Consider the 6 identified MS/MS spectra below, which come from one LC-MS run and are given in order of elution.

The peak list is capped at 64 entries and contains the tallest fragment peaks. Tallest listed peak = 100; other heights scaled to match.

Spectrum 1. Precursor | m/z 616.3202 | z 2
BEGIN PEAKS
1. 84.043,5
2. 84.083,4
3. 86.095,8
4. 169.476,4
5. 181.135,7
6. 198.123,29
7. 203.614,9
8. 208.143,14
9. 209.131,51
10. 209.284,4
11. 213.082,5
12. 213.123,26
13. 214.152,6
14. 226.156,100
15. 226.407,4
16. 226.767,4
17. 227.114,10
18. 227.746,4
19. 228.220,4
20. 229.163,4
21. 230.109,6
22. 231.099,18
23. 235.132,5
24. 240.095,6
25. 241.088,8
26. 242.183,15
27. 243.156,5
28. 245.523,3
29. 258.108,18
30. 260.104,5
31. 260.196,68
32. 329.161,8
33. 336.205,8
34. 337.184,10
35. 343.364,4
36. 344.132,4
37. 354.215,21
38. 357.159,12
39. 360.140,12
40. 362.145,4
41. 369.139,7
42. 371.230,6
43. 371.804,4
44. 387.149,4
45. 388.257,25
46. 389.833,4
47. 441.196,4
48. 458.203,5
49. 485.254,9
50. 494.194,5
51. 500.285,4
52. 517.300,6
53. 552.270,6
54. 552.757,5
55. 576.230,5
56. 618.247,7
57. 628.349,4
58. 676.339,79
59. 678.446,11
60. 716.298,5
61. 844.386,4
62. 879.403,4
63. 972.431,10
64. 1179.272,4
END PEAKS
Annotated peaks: y2 (260.196), y3 (388.257), y4 (517.300), y9²⁺ (552.270), b2 (226.156), b3 (354.215), b4 (485.254), b7 (844.386), b8 (972.431), y3-NH3 (371.230), b2-H2O (208.143), b2-NH3 (209.131), b3-H2O (336.205), b3-NH3 (337.184), int. TE (231.099), int. EQ-H2O (240.095), int. EQ (258.108), int. QM (260.104), int. PQM (357.159), int. TEE (360.140), int. EEQ-H2O (369.139), int. EEQ (387.149), int. PQMT (458.203), Imm-E-H2O (84.043), Imm-L/I (86.095)
Possible identities:
* KPQMTEEQIK [confident, 99%]
Modifications: none
Molecular formula: C52H90N14O18S

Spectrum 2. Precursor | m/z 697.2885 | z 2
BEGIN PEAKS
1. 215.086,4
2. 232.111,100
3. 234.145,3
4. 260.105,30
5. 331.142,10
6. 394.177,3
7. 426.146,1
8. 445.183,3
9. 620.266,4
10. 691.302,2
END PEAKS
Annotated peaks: y2 (234.145), y3 (394.177), y5 (620.266), y6 (691.302), b2 (260.105), b3 (331.142), b4 (445.183), a2 (232.111)
Possible identities:
* C[Carbamidomethyl]VANEEAPEC[Carbamidomethyl]SK [confident, 99%]
Modifications: carbamidomethylation on C1 and carbamidomethylation on C10
Molecular formula: C54H88N16O23S2

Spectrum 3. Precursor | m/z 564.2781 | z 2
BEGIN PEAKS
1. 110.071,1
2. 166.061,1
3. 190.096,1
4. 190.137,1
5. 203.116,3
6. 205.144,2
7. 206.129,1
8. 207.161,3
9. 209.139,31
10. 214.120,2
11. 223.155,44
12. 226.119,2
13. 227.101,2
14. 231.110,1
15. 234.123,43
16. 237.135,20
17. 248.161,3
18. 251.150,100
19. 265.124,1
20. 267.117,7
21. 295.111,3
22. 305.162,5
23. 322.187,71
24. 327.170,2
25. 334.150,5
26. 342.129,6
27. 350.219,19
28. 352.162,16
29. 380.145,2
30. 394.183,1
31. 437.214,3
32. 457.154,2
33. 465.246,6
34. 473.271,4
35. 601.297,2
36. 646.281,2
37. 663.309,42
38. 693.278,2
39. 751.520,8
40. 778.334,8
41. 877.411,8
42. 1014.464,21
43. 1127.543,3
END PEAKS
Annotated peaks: y6 (663.309), y7 (778.334), y8 (877.411), y9 (1014.464), b2 (251.150), b3 (350.219), b4 (465.246), y6-NH3 (646.281), a2 (223.155), parent (1127.543), int. HV-CO (209.139), int. HV (237.135), int. HVD (352.162), Imm-H (110.071)
Possible identities:
* LHVDNASESR [probable, 90%]
Modifications: none
Molecular formula: C45H74N16O18

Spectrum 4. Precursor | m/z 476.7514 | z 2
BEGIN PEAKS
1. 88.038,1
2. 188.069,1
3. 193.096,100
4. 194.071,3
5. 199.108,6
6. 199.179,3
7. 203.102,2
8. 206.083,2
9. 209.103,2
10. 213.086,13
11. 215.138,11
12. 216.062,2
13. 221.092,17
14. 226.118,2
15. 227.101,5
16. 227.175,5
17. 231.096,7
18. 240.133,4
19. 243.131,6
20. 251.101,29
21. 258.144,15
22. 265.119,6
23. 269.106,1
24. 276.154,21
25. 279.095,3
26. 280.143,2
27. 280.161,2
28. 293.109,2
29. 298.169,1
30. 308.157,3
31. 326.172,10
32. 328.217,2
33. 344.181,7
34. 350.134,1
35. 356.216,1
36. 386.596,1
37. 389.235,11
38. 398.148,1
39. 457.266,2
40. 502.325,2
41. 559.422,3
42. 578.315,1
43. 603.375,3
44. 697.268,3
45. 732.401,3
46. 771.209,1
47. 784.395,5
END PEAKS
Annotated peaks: y2 (276.154), y3 (389.235), y4 (502.325), y5 (603.375), y6 (732.401), b2 (221.092), b3 (350.134), y2-H2O (258.144), a2 (193.096), int. LL-CO (199.179), int. ET-CO (203.102), int. ET-H2O (213.086), int. TL (215.138), int. LL (227.175), int. ET (231.096), int. LE (243.131), int. ETL-H2O (326.172), int. ETL (344.181), int. LLE (356.216), int. ETLL (457.266)
Possible identities:
* GYETLLEK [confident, 99%]
Modifications: none
Molecular formula: C43H69N9O15

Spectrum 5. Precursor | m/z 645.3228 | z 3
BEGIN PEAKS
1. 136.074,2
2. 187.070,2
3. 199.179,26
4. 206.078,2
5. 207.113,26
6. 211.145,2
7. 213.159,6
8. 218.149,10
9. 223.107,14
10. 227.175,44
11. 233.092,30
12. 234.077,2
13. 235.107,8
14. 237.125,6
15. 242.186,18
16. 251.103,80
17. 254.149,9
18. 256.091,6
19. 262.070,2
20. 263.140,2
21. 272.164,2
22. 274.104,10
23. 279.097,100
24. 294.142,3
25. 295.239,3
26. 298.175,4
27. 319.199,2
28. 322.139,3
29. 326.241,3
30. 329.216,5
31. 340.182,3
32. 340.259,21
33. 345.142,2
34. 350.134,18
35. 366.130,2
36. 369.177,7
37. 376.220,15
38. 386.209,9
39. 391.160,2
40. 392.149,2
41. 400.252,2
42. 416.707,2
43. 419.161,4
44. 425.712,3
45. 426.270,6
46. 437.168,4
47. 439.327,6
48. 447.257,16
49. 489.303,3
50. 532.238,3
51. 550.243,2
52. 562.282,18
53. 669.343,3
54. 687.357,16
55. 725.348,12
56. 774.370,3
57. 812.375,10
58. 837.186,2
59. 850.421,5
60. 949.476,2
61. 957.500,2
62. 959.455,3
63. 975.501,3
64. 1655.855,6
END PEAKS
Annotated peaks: y2 (218.149), y3 (319.199), y4 (376.220), y5 (447.257), y6 (562.282), y7 (725.348), y8 (812.375), y9 (959.455), y16 (1655.855), b2 (279.097), b3 (350.134), b4 (437.168), b5 (550.243), b9 (975.501), b4-H2O (419.161), b5-H2O (532.238), b9-H2O (957.500), a2 (251.103), a3 (322.139), int. DA (187.070), int. SF-CO (207.113), int. PL (211.145), int. SF (235.107), int. LK (242.186), int. DAS-H2O (256.091), int. DAS (274.104), int. PLS (298.175), int. SLK (329.216), int. DAGT (345.142), int. SYD (366.130), int. ASLK (400.252), int. SLKP (426.270), Imm-Y (136.074)
Possible identities:
* YDASLKPLSFSYDAGTAK [confident, 99%]
Modifications: none
Molecular formula: C88H132N20O29

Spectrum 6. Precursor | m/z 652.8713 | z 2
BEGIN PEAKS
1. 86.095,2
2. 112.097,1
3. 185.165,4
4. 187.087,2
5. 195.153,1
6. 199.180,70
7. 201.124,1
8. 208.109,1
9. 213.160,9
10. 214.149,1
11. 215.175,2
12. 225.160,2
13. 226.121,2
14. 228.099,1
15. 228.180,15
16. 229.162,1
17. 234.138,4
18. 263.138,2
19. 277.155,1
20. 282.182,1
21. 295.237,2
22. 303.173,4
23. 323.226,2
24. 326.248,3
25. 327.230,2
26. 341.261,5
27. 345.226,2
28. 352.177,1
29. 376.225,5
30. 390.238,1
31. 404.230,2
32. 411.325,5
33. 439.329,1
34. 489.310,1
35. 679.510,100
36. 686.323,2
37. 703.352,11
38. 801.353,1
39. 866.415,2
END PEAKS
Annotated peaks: y2 (303.173), y7 (866.415), b2 (213.160), b3 (326.248), b4 (439.329), b2-H2O (195.153), a2 (185.165), Imm-L/I (86.095)
Possible identities:
* VLLLMMTLSQR [probable, 90%]
Modifications: none
Molecular formula: C57H105N15O15S2

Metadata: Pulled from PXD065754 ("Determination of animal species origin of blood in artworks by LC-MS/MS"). Sample details: extract: tryptic peptide digest. Cleaved with trypsin. Instrument used: timsTOF HT.